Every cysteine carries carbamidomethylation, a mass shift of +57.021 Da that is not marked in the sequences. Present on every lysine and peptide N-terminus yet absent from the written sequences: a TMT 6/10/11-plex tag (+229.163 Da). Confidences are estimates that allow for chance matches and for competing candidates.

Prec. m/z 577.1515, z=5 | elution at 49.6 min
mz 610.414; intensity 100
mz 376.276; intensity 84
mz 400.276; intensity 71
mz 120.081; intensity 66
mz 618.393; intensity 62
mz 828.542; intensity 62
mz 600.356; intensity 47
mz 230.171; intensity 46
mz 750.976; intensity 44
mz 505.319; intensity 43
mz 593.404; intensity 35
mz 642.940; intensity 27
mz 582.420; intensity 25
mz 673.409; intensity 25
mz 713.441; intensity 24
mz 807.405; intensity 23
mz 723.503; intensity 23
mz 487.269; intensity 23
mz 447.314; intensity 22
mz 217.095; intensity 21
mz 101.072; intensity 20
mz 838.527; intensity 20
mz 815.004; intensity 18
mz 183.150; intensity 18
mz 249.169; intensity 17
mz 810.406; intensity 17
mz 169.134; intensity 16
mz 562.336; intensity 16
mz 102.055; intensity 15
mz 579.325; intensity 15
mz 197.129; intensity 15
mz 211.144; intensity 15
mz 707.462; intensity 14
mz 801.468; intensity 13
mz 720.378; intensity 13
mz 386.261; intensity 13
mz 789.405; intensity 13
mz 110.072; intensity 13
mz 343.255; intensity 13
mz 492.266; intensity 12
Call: IGPILDNSTLQSEVKPILEK - very strong, 99%
Monoisotopic mass: 2880.7144 Da
Mass error: +2.3 ppm
Matched intensity: 61%
Cleavages seen: 13 of 19
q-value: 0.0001
Observed mass: 2880.721 Da
Residues the ladder does not order: P3-I4, N7-L10, P16-L18
Peak assignments:
101.072  immonium Q
102.055  immonium E
183.150  int(PI-28)
211.144  int(PI)
230.171  whole tag
343.255  b1
376.276  y1
400.276  b2
505.319  y2
582.420  a4
593.404  y6^2
610.414  b4
642.940  y7^2
673.409  int(SEVK)
707.462  y8^2
723.503  b5
750.976  y9^2
815.004  y10^2
828.542  y5
838.527  b6

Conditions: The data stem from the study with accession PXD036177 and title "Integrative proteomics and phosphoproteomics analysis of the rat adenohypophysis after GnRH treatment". The sample derives from Rattus norvegicus. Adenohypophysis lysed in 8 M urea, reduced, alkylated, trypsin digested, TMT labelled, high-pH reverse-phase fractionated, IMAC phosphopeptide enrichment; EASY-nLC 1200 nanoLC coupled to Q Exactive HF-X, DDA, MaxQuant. Sample conditions: material: adenohypophysis; multiplexed conditions: negative control and GnRH (gonadorelin) treated. The proteins were cleaved with trypsin. Fragmentation method: HCD.